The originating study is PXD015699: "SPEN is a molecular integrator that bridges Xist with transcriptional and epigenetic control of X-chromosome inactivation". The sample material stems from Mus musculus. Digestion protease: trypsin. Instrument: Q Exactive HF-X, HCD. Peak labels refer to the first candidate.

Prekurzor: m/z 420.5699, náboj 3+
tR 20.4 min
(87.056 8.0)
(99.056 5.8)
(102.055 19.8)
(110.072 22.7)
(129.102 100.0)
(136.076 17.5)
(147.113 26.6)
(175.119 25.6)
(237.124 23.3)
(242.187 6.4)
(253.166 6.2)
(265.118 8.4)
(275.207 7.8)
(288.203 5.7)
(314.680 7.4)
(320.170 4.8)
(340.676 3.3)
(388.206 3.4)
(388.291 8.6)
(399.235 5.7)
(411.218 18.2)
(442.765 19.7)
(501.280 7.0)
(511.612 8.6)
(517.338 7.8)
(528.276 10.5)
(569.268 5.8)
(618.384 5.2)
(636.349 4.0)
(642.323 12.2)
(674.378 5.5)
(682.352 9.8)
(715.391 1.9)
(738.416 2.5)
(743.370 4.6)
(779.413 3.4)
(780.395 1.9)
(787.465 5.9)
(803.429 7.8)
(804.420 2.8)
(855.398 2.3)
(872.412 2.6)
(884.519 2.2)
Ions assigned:
y1	147.113
y2	275.207
y3	388.291
y4	517.338
y5	618.384
b3	399.235
b4	528.276
b5	642.323
b6	743.370
b7	872.412
y1-18	129.102
y6-17	715.391
b2-17	253.166
immonium N	87.056
immonium E	102.055
Sequences that fit:
- LREENTELKK (confident)
Monoisotopic mass: 1258.6881 Da; Cleavages seen: 7 of 9; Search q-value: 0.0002